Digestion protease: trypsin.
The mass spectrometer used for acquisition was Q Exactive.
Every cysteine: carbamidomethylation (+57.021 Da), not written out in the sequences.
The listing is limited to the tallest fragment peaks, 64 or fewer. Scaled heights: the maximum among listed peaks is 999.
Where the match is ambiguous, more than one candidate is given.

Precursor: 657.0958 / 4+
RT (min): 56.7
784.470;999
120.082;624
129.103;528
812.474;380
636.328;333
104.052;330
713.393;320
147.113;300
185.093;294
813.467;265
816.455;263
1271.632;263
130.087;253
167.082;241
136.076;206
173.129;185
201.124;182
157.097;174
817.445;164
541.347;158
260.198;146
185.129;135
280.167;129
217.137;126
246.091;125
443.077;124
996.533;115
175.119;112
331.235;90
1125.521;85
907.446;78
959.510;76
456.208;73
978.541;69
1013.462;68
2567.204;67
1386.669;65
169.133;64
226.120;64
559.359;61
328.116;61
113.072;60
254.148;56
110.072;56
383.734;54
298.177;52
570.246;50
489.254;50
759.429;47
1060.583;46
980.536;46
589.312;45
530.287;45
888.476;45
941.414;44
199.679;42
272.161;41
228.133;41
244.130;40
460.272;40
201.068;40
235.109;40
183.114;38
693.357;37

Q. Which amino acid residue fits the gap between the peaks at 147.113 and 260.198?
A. The residue mass of leucine or isoleucine (L/I) is 113.084, which matches the gap of 113.085.

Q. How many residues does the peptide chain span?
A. A total of 25 residues.

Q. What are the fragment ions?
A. 147.113: y1, 260.198: y2, 331.235: y3, 460.272: y4, 589.312: y5, 759.429: y7, 816.455: y8, 530.287: y10^2+, 1271.632: y12, 636.328: y12^2+, 693.357: y13^2+, 907.446: y17^2+, 272.161: b3, 541.347: b5, 713.393: b7, 812.474: b8, 996.533: b10, 129.103: y1-18, 130.087: y1-17, 254.148: b3-18, 978.541: b10-18, 784.470: a8, 228.133: int GGL, 280.167: int PSI-18, 298.177: int PSI, 328.116: int PDD, 456.208: int PDDK, 104.052: imm M

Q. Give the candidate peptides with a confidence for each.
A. GTLIRDGVPSIMNPDDKGGLEEALK, probability 99%

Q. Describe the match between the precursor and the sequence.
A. The mass error is +2.3 ppm, as the calculated m/z is 657.0943.

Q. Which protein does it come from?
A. Electron transfer flavoprotein subunit beta (etfB, A0A0B7GYW9, Treponema phagedenis), residues 23 to 47.

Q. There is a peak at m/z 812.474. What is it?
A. The annotation at m/z 812.474 is b8, which stands for the first 8 residues (GTLIRDGV), charge 1+.